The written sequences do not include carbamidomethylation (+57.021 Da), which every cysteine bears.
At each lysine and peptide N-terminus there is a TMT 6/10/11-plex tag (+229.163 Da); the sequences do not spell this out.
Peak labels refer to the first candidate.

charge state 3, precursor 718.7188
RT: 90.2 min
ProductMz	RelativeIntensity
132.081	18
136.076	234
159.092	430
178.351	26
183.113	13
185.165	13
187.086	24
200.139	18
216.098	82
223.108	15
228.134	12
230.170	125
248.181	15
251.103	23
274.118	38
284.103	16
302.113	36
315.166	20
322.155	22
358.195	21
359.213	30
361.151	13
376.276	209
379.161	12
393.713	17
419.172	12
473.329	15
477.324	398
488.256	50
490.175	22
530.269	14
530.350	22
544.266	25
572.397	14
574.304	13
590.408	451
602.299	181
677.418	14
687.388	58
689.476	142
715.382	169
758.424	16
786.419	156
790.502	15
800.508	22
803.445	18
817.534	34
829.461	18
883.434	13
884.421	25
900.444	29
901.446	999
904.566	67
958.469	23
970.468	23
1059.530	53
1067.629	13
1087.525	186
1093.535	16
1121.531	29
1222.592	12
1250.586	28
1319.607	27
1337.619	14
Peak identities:
- immonium Y, 136.076
- immonium W, 159.092
- NL-CO internal, 200.139
- SQ internal, 216.098
- YS-CO internal, 223.108
- NL internal, 228.134
- tag ion, 230.170
- YS internal, 251.103
- DW-CO internal, 274.118
- DW internal, 302.113
- SQV internal, 315.166
- b1, 359.213
- YSQ-H2O internal, 361.151
- y1, 376.276
- YSQ internal, 379.161
- y2, 477.324
- b2, 488.256
- y3-H2O, 572.397
- a3, 574.304
- y3, 590.408
- b3, 602.299
- a4, 687.388
- y4, 689.476
- b4, 715.382
- a5, 758.424
- b5, 786.419
- y5-NH3, 800.508
- y5, 817.534
- b6-H2O, 883.434
- b6-NH3, 884.421
- b6, 901.446
- y6, 904.566
- a7, 1059.530
- y7, 1067.629
- b7, 1087.525
- a8, 1222.592
- b8, 1250.586
- b9-H2O, 1319.607
- b9, 1337.619
Best hit: EENLADWYSQVITK
Estimated confidence: almost certain, 99%
Modified residues: only the fixed ones; Formula: C92[13C]8H154N20[15N]2O30; Error: -3.0 ppm; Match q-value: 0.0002; Protein: Bifunctional glutamate/proline--tRNA ligase (EPRS1, P07814); Neutral mass: 2153.135 Da; Stretches of unproven order: none

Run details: The study covers Homo sapiens and Mus musculus. The sample: material: patient-derived xenograft tumor; clinical group: ER-positive breast cancer; fraction: 05. The peptides come from proteins digested with trypsin. The instrument in this experiment was LTQ Orbitrap; ions were fragmented by HCD.